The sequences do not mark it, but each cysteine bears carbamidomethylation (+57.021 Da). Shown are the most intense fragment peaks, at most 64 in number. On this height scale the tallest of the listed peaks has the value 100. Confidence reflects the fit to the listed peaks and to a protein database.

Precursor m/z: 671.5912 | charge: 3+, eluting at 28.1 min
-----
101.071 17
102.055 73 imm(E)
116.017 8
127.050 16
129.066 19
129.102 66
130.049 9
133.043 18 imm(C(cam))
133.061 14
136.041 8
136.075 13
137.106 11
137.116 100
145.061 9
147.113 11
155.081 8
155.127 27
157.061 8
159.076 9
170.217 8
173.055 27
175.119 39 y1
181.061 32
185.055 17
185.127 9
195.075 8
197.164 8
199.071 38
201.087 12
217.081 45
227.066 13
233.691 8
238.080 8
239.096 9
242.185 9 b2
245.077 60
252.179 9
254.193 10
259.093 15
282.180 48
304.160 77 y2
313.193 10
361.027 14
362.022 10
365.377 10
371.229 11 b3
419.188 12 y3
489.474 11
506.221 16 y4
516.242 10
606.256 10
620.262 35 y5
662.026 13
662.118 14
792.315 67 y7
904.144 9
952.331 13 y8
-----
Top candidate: KLECN(deam)GENDCGDNSDER
P(correct): 80%
Other possibilities: KLECNGEN(deam)DCGDNSDER [15%]
The doubt is over which residue is modified.
Source protein: Complement component C6 (C6, P13671)
Observed mass: 2011.752 Da

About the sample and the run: The specimen is from Homo sapiens. Proteins were digested with trypsin. The fragmentation method was HCD.